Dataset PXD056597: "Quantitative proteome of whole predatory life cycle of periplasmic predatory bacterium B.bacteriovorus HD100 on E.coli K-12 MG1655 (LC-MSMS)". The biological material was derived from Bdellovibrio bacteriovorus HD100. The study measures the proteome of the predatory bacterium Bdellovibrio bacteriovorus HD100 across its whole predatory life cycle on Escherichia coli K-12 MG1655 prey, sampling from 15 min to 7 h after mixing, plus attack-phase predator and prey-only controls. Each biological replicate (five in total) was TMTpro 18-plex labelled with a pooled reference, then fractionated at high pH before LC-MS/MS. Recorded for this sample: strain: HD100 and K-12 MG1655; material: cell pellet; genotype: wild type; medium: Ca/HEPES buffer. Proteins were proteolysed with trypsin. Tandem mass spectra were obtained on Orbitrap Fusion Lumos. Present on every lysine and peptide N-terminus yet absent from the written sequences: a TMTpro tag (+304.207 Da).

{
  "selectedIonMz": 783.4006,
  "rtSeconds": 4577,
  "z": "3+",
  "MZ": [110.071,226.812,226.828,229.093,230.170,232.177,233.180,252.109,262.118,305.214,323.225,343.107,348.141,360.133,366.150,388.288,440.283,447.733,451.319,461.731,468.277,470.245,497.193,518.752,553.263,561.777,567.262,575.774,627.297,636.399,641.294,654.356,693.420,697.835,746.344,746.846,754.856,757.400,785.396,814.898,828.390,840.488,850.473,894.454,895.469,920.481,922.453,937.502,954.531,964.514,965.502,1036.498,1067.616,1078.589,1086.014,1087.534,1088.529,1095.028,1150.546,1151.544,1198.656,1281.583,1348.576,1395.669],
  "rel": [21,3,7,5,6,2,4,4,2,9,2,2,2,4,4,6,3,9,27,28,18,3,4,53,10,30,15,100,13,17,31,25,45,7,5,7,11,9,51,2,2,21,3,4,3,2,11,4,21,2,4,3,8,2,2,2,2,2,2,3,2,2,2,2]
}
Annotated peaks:
575.774	b6(2+)
518.752	b5(2+)
785.396	b3
693.420	y4
641.294	b7(2+)
461.731	b4(2+)
451.319	y1
654.356	b2
954.531	y6
840.488	y5
110.071	imm(H)
468.277	b1
636.399	y3
567.262	b6-NH3(2+)
922.453	b4
754.856	b9(2+)
305.214	whole tag
757.400	a3
1067.616	y7
697.835	b8(2+)
746.846	b9-NH3(2+) M+1
746.344	b9-NH3(2+)
229.093	internal NN
937.502	y6-NH3
894.454	a4
360.133	internal NNM
366.150	internal HNN
252.109	internal HN
497.193	internal MHNN
1036.498	b5
440.283	a1
1151.544	b6 M+1
1150.546	b6
828.390	b10(2+)
1281.583	b7
1198.656	y8
262.118	internal NF
Sequence: YWMHNNMLNFGGQK, confident
Mods: only the fixed ones | Mass error: -2.2 ppm | Intensity explained: 82% | Cleavages seen: 12 of 13 | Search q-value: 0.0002 | Organism: Bdellovibrio bacteriovorus | Neutral mass: 2347.180 Da | Order not shown by the fragments: G12-Q13